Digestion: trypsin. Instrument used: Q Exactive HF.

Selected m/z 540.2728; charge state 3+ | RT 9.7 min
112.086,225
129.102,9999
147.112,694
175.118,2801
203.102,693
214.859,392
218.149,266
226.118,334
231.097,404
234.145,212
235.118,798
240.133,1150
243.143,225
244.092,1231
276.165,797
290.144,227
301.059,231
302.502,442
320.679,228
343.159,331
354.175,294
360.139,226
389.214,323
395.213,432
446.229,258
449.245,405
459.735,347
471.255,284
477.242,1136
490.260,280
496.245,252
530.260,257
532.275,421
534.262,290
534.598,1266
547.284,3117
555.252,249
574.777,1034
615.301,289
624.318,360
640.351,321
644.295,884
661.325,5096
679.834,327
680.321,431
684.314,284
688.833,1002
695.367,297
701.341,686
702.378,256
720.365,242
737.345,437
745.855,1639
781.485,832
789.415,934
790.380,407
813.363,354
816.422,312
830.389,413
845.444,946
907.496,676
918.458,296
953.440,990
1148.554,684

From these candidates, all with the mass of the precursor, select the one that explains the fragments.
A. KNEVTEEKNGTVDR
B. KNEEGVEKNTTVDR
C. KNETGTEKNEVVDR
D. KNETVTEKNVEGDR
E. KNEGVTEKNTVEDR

Answer: A
b and y ions matched: 19 for A, 8 for B, 8 for C, 6 for D and 6 for E.

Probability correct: 99%
Peak annotations: 112.086 -> immonium R-NH3, 175.118 -> y(1), 203.102 -> TE-CO internal, 226.118 -> b(2)-NH3, 231.097 -> TE internal, 243.143 -> b(2), 244.092 -> NE internal, 290.144 -> y(2), 343.159 -> NEV internal, 354.175 -> b(3)-H2O, 360.139 -> TEE internal, 389.214 -> y(3), 395.213 -> y(7)²⁺, 459.735 -> y(8)²⁺, 471.255 -> b(4), 490.260 -> y(4), 530.260 -> y(5)-NH3, 534.262 -> prec-H2O³⁺, 534.598 -> prec-NH3³⁺, 547.284 -> y(5), 574.777 -> y(10)²⁺, 615.301 -> y(11)-H2O²⁺, 624.318 -> y(11)²⁺, 644.295 -> y(6)-NH3, 661.325 -> y(6), 679.834 -> y(12)-H2O²⁺, 680.321 -> y(12)-NH3²⁺, 684.314 -> b(6)-NH3, 688.833 -> y(12)²⁺, 701.341 -> b(6), 737.345 -> y(13)-NH3²⁺, 745.855 -> y(13)²⁺, 789.415 -> y(7), 813.363 -> b(7)-NH3, 830.389 -> b(7), 918.458 -> y(8), 1148.554 -> y(10)